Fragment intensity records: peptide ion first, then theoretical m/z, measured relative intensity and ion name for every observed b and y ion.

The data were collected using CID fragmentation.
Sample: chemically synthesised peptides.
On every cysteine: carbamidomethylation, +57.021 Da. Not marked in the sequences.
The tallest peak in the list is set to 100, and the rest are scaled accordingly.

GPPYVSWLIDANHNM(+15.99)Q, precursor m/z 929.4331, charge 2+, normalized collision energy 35
845.321 (100) (y7)
958.405 (65) (y8)
1344.600 (60) (y11)
1071.489 (51) (y9)
1013.545 (51) (b9)
900.461 (44) (b8)
730.294 (39) (y6)
514.266 (36) (b5)
856.398 (32) (b15^2+)
1257.568 (27) (y10)
1128.572 (27) (b10)
787.377 (21) (b7)
659.257 (19) (y5)
1443.669 (13) (y12)
1199.609 (13) (b11)
545.214 (12) (y4)
852.396 (12) (y14^2+)
601.298 (12) (b6)
415.198 (9) (b4)
1703.785 (9) (y14)
1450.711 (8) (b13)
1564.754 (5) (b14)
1313.652 (5) (b12)
408.155 (5) (y3)
1606.732 (2) (y13)
294.112 (2) (y2)
1711.790 (1) (b15)
629.288 (1) (y10^2+)
722.338 (1) (y12^2+)

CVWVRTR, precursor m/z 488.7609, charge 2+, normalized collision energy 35
701.355 (100) (b5)
717.415 (62) (y5)
260.106 (57) (b2)
446.186 (56) (b3)
359.211 (40) (y5^2+)
802.403 (36) (b6)
175.119 (33) (y1)
531.336 (27) (y4)
432.268 (25) (y3)
276.167 (24) (y2)
408.746 (23) (y6^2+)
545.254 (9) (b4)
266.172 (5) (y4^2+)
351.181 (3) (b5^2+)
816.484 (2) (y6)

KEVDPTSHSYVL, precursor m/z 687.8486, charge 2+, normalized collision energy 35
622.301 (100) (b11^2+)
572.767 (27) (b10^2+)
903.457 (20) (y8)
472.240 (19) (b4)
559.280 (8) (y10^2+)
894.432 (5) (b8)
670.341 (4) (b6)
491.235 (4) (b9^2+)
1144.527 (4) (b10)
981.464 (3) (b9)
1018.484 (3) (y9)
1246.595 (3) (y11)
357.213 (3) (b3)
1117.552 (2) (y10)
757.373 (2) (b7)
618.325 (2) (y5)
231.170 (2) (y2)
623.801 (2) (y11^2+)
258.145 (1) (b2)
705.357 (1) (y6)
447.719 (1) (b8^2+)
394.234 (1) (y3)
569.293 (1) (b5)
481.266 (1) (y4)
1243.595 (1) (b11)
806.404 (1) (y7)
452.232 (1) (y8^2+)
353.182 (1) (y6^2+)

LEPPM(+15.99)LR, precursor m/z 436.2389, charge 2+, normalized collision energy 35
315.176 (100) (y5^2+)
629.344 (31) (y5)
243.134 (15) (b2)
532.291 (1) (y4)
379.697 (1) (y6^2+)
340.187 (1) (b3)
175.119 (1) (y1)
758.387 (1) (y6)
697.359 (1) (b6)
288.203 (1) (y2)
266.649 (1) (y4^2+)
584.275 (1) (b5)

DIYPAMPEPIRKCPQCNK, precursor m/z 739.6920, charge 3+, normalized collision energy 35
913.447 (100) (y15^2+)
763.882 (23) (y12^2+)
978.960 (16) (b16^2+)
994.979 (10) (y16^2+)
691.312 (6) (b6)
829.402 (6) (y13^2+)
1035.982 (5) (b17^2+)
715.356 (4) (y11^2+)
864.921 (4) (y14^2+)
706.374 (4) (b12^2+)
392.182 (3) (b3)
560.271 (3) (b5)
1014.460 (3) (b9)
261.156 (2) (y2)
788.365 (2) (b7)
602.308 (2) (y9^2+)
229.118 (2) (b2)
642.326 (2) (b11^2+)
786.389 (1) (b13^2+)
934.423 (1) (y7)
1203.609 (1) (y9)
1090.524 (1) (y8)
545.766 (1) (y8^2+)
403.668 (1) (y6^2+)
275.126 (1) (y4^2+)
806.328 (1) (y6)
421.186 (1) (y3)
467.715 (1) (y7^2+)
1051.521 (1) (y17^2+)
834.915 (1) (b14^2+)
489.234 (1) (b4)
917.407 (1) (b8)
1127.544 (1) (b10)
211.097 (1) (y3^2+)
1728.834 (1) (y14)
549.245 (1) (y4)
1300.661 (1) (y10)

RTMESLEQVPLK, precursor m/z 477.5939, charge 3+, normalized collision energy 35
713.419 (100) (y6)
357.213 (78) (y6^2+)
357.250 (78) (y3)
584.377 (63) (y5)
424.203 (60) (b7^2+)
605.271 (52) (b5)
537.766 (48) (b9^2+)
456.318 (45) (y4)
587.313 (37) (y10^2+)
359.681 (35) (b6^2+)
718.355 (29) (b6)
413.755 (29) (y7^2+)
457.271 (23) (y8^2+)
518.239 (19) (b4)
642.834 (17) (b11^2+)
488.232 (17) (b8^2+)
586.292 (15) (b10^2+)
303.139 (8) (b5^2+)
389.197 (6) (b3)
260.197 (5) (y2)
292.692 (5) (y5^2+)
826.503 (5) (y7)
847.398 (5) (b7)
147.113 (4) (y1)
975.456 (4) (b8)
258.156 (3) (b2)
913.535 (2) (y8)
259.623 (1) (b4^2+)
1074.525 (1) (b9)
179.128 (1) (y3^2+)
195.102 (1) (b3^2+)
1171.578 (1) (b10)
1042.578 (1) (y9)

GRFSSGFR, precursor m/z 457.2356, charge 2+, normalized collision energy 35
448.230 (100) (b4)
700.341 (93) (y6)
739.352 (65) (b7)
553.273 (52) (y5)
592.284 (27) (b6)
175.119 (26) (y1)
466.241 (21) (y4)
214.130 (18) (b2)
379.209 (12) (y3)
535.262 (11) (b5)
428.725 (8) (y7^2+)
361.198 (5) (b3)
350.674 (3) (y6^2+)
322.187 (2) (y2)
277.140 (1) (y5^2+)
268.135 (1) (b5^2+)
296.646 (1) (b6^2+)
224.619 (1) (b4^2+)

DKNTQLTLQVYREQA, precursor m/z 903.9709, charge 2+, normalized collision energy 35
666.321 (100) (y5)
765.389 (84) (y6)
846.457 (83) (y14^2+)
859.447 (63) (b14^2+)
893.448 (57) (y7)
503.257 (45) (y4)
795.418 (41) (b13^2+)
700.362 (26) (b6)
801.410 (21) (b7)
730.896 (14) (b12^2+)
587.278 (10) (b5)
782.410 (6) (y13^2+)
358.172 (5) (b3)
459.220 (5) (b4)
554.293 (3) (y9^2+)
571.314 (3) (b10^2+)
725.388 (3) (y12^2+)
347.156 (1) (y3)
447.227 (1) (y7^2+)
401.209 (1) (b7^2+)

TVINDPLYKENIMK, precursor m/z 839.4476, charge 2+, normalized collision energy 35
1135.618 (100) (y9)
739.390 (73) (y12^2+)
568.313 (23) (y9^2+)
682.848 (20) (y11^2+)
1364.688 (16) (y11)
543.277 (15) (b5)
762.418 (14) (y6)
1250.645 (14) (y10)
925.481 (12) (y7)
1400.742 (11) (b12)
634.323 (9) (y5)
916.477 (8) (b8)
1173.615 (8) (b10)
505.280 (8) (y4)
1531.782 (7) (b13)
1477.772 (6) (y12)
278.153 (5) (y2)
1287.658 (5) (b11)
753.414 (5) (b7)
314.207 (4) (b3)
644.333 (3) (b11^2+)
1038.565 (3) (y8)
700.875 (3) (b12^2+)
766.395 (3) (b13^2+)
788.924 (3) (y13^2+)
428.250 (2) (b4)
391.237 (2) (y3)
640.330 (2) (b6)
1044.572 (1) (b9)
463.244 (1) (y7^2+)
519.786 (1) (y8^2+)
587.311 (1) (b10^2+)
522.790 (1) (b9^2+)